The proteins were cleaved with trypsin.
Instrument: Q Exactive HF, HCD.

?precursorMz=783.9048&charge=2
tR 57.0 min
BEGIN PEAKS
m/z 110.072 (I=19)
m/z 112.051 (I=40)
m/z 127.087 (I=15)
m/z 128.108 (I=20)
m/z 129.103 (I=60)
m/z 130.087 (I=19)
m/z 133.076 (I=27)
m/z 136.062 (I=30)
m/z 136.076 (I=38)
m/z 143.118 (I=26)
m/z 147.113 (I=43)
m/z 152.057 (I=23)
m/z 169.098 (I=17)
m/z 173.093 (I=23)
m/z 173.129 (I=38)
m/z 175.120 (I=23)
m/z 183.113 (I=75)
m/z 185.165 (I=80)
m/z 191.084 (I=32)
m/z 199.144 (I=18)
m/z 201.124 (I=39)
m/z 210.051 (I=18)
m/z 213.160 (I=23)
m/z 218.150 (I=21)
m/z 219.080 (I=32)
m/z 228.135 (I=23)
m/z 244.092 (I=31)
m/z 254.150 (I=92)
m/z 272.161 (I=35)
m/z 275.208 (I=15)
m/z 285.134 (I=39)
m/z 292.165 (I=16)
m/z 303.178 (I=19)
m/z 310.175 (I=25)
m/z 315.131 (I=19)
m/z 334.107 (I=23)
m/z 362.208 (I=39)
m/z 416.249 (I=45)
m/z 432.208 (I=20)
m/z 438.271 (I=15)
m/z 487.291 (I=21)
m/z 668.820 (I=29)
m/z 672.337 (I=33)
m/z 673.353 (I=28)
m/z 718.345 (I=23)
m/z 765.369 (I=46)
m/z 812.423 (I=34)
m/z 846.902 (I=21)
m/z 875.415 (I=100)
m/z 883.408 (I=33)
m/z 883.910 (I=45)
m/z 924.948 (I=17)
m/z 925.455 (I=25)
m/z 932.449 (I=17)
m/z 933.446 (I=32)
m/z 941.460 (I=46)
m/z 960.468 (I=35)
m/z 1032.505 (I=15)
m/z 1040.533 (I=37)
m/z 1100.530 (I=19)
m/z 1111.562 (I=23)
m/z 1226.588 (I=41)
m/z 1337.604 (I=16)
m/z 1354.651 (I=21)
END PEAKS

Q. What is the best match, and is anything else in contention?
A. LVQDAVESASEYKK (99%)

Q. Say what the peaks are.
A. 129.103 y1-H2O+, 130.087 y1-NH3+, 136.076 imm Y, 147.113 y1+, 185.165 a2+, 213.160 b2+, 275.208 y2+, 315.131 internal QDA, 438.271 y3+, 668.820 y12-H2O++, 812.423 y7+, 941.460 y8+, 1040.533 y9+, 1111.562 y10+, 1226.588 y11+, 1354.651 y12+

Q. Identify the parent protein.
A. Reticulon-like protein (ret-1, G5EDI2, Caenorhabditis elegans), residues 2840 to 2853.